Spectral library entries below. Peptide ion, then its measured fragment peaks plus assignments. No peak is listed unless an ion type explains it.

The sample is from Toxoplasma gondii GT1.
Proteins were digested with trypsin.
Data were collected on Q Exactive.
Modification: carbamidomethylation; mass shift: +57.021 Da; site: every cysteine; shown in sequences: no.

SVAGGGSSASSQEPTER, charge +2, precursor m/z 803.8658
159.1132[64.2] a2
175.1185[37.1] y1
187.1074[59.6] b2
411.1992[18.0] b6-H2O
502.2638[100.0] y4
631.3041[37.9] y5
846.3950[48.6] y7
933.4237[96.3] y8
1004.4588[56.8] y9
1091.4913[62.1] y10
1178.5162[20.7] y11
1235.5647[24.5] y12
1292.5627[36.0] y13
1349.5729[36.2] y14
1420.6298[29.8] y15
Probability: 0.99